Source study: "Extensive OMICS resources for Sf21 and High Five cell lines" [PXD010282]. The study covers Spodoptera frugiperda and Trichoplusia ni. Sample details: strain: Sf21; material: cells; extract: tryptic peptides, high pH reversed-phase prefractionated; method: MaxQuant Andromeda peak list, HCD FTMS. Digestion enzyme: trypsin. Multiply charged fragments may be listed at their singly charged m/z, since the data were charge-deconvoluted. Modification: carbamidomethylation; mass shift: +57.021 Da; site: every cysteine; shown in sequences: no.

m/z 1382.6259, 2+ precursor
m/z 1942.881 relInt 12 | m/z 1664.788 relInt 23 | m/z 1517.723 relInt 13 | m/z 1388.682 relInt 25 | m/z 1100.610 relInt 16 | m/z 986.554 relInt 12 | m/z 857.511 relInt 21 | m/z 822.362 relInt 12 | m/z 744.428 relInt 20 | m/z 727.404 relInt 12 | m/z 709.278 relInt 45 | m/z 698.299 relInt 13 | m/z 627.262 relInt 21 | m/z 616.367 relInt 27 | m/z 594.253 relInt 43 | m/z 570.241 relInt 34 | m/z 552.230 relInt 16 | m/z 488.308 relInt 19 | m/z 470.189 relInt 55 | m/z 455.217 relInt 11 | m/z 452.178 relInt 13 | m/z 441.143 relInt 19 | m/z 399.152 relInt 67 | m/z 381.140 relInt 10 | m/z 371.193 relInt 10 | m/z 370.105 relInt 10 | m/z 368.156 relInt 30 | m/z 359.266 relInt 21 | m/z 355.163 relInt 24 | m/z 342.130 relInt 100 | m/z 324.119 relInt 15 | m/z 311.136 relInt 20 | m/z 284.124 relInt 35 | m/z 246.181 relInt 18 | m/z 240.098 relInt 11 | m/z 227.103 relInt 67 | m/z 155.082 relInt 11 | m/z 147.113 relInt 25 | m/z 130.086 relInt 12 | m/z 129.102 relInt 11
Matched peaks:
| m/z | ion |
|---|---|
| 147.11 | y1+ |
| 246.18 | y2+ |
| 359.27 | y3+ |
| 488.31 | y4+ |
| 616.37 | y5+ |
| 744.43 | y6+ |
| 857.51 | y7+ |
| 986.55 | y8+ |
| 1388.68 | y11+ |
| 1517.72 | y12+ |
| 1664.79 | y13+ |
| 1942.88 | y15+ |
| 240.10 | b2+ |
| 311.14 | b3+ |
| 368.16 | b4+ |
| 594.25 | b6+ |
| 709.28 | b7+ |
| 822.36 | b8+ |
| 129.10 | y1-H2O+ |
| 130.09 | y1-NH3+ |
| 727.40 | y6-NH3+ |
| 155.08 | internal-GP |
| 227.10 | internal-PE |
| 284.12 | internal-GPE |
| 324.12 | internal-PED-H2O |
| 342.13 | internal-PED |
| 355.16 | internal-AGPE |
| 371.19 | internal-ELQ |
| 399.15 | internal-GPED |
| 455.22 | internal-PEDI |
| 570.24 | internal-PEDID |
What it could be:
  (pyro)-QQAGPEDIDYFECQNELQQELVK | 0.99
Modifications: cyclisation to pyroglutamate on the N-terminus | Formula: C119H178N30O44S | Precursor mass error: +1.4 ppm | Matched intensity: 82% | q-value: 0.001 | Source protein: Chromodomain-helicase-DNA-binding protein 1 (LOC126911471, A0A2H1VTI9)